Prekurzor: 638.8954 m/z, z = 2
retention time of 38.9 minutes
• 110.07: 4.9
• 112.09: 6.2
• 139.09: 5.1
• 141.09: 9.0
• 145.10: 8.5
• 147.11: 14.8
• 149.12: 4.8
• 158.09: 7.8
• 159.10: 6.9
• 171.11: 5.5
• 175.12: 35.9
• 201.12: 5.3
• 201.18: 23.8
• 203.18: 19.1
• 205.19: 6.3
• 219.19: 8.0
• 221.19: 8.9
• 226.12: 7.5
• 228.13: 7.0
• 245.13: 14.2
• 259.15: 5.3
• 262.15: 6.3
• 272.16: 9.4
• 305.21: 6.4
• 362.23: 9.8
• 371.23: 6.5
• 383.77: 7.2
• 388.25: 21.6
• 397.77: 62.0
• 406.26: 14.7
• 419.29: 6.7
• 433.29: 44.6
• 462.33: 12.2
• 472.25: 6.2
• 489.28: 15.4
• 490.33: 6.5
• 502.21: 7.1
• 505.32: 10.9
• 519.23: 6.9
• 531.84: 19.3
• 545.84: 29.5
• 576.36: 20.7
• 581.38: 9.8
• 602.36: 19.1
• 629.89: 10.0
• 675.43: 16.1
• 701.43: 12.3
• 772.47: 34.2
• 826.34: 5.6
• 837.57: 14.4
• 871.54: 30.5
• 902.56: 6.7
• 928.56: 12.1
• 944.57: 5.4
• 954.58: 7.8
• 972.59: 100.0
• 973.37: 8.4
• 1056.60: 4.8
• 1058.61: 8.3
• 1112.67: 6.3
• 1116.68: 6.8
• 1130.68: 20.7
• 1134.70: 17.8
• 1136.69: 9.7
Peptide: [iTRAQ8plex]-TVAVIGGISR
Confidence in the match: 99%
Formula: C49[13C]7H101N16[15N]O16 | Bond coverage: 8 of 9 | Observed mass: 1275.776 Da
Assigned peaks: 175.12 y1, 772.47 y8, 871.54 y9, 576.36 b3, 602.36 y6, 675.43 b4, 489.28 y5, 406.26 b1, 245.13 y2-NH3, 701.43 y7, 505.32 b2, 629.89 prec-H2O²⁺, 158.09 y1-NH3, 228.13 IGG internal, 902.56 b7, 305.21 whole tag, 262.15 y2, 472.25 y5-NH3, 112.09 imm R-NH3

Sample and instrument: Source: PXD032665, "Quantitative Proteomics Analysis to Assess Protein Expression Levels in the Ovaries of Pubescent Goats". Source organism: Capra hircus. Conditions of this sample: strain: Anhui white goat; material: ovary; itraq mix: prepubertal and pubertal ovaries. Enzyme: trypsin. Spectrometer: Q Exactive HF.